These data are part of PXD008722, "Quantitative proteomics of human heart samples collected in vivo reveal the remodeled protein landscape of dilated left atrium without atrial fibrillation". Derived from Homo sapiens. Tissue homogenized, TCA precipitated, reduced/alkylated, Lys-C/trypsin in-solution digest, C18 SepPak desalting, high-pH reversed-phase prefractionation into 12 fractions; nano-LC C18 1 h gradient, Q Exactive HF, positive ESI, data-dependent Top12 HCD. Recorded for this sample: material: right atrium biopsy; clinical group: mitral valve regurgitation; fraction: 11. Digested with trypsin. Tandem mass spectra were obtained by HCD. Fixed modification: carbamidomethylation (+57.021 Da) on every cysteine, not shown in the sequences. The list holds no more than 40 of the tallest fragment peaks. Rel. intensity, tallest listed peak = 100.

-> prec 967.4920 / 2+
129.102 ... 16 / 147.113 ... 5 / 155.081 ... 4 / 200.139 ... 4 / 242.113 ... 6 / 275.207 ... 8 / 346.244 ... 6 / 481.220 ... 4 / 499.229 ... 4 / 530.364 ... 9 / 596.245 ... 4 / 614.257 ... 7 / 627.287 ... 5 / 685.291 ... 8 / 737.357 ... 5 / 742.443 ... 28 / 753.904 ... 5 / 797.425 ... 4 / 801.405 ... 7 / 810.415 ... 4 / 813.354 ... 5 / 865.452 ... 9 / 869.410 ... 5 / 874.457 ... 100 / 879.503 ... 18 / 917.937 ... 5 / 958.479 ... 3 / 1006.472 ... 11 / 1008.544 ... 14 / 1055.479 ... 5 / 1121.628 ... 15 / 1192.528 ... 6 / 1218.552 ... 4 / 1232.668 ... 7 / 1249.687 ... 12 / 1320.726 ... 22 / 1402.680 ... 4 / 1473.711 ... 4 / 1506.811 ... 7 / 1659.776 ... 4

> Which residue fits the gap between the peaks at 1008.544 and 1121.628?
The difference is 113.084, which corresponds to leucine or isoleucine (L/I), residue mass 113.084.

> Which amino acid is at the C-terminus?
K, that is, lysine.

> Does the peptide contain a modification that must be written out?
Modifications to report: none.

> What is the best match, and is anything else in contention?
{"ADPGSWAQLEHPDALAKK": 0.99}

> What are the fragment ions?
147.113: y1, 275.207: y2, 346.244: y3, 530.364: y5, 742.443: y7, 879.503: y8, 1008.544: y9, 1121.628: y10, 1249.687: y11, 1320.726: y12, 1506.811: y13, 753.904: y13++, 797.425: y14++, 874.457: y16++, 614.257: b6, 685.291: b7, 813.354: b8, 1055.479: b10, 1192.528: b11, 1659.776: b16, 129.102: y1-H2O, 1232.668: y11-NH3, 865.452: y16-H2O++, 596.245: b6-H2O, 958.479: precursor-H2O++, 155.081: int PG, 200.139: int AK, 242.113: int PGS, 499.229: int PGSWA, 627.287: int PGSWAQ

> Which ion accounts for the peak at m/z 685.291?
The m/z 685.291 peak is b7, meaning the first 7 residues (ADPGSWA), charge 1+.

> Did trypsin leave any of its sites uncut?
Yes; the enzyme missed 1, after K17.